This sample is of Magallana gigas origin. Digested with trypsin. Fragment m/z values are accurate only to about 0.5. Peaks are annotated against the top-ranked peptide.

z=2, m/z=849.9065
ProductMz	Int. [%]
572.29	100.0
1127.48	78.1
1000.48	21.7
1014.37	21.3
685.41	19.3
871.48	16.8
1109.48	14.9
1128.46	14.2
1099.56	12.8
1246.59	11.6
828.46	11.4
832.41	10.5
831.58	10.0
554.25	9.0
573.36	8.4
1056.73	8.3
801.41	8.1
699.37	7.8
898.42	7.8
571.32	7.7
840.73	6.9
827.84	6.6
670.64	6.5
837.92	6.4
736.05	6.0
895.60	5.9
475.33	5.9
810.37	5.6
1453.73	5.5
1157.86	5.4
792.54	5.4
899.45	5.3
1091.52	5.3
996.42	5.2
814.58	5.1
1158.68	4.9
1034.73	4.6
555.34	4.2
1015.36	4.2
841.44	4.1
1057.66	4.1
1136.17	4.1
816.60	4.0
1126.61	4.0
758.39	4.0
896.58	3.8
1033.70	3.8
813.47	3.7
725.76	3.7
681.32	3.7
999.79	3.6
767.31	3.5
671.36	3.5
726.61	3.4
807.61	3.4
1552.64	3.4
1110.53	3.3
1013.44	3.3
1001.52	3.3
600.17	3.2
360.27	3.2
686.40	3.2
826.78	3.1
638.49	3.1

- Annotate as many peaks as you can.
  572.29 y4, 685.41 y5 +L, 832.41 y6 +F, 1091.52 y8 +KM, 1014.37 b8, 1127.48 b9 +L, 1552.64 b12 +KC[Carbamidomethyl]H, 554.25 y4-H2O, 996.42 b8-H2O, 1109.48 b9-H2O, 1099.56 a9, 555.34 y4-H2O+i, 573.36 y4+i, 686.40 y5+i, 1015.36 b8+i, 1128.46 b9+i

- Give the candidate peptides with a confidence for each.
  EDEFSKMFLKC[Carbamidomethyl]HK
Conf.: 90%
Alternatives: none in contention

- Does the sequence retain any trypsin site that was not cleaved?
  Number missed: 2, directly after K6 and K10.

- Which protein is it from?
  Tripartite motif-containing protein 45 (A0A8W8MCL8), residues 9 to 21 (not unique: other genes encoding it, 1).

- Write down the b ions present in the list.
  b8, b9 and b12.

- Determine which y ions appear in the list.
  y4, y5, y6 and y8.